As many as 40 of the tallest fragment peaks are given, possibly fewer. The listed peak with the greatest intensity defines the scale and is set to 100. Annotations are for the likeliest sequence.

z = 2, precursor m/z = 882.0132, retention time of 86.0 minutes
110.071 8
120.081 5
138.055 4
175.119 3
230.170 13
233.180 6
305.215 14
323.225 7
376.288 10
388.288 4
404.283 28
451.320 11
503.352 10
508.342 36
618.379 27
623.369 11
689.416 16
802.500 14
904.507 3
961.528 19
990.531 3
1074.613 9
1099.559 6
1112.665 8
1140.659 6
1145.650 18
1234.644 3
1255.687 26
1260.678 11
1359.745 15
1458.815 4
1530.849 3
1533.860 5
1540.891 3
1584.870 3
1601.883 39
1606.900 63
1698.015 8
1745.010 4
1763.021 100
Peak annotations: y1 (451.320) | y2 (508.342) | y3 (623.369) | y6 (904.507) | y7 (961.528) | y8 (1074.613) | y9 (1145.650) | y10 (1260.678) | y11 (1359.745) | b1 (404.283) | b2 (503.352) | b3 (618.379) | b4 (689.416) | b5 (802.500) | b9 (1140.659) | b10 (1255.687) | a1 (376.288) | a9 (1112.665) | p (1763.021) | cleaved tag (305.215)
What it could be:
1) (+304.21)-VVDALGN(-17.03)AIDGK(+304.21) (prob. 0.70)

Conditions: Sample species: Rattus norvegicus. Experimental condition: material: hippocampus; time: young adult (8 weeks old at start); tmt mix: ethanol gavage and water gavage rats; fraction: 6. The proteins had been digested by trypsin. Recorded on Q Exactive HF.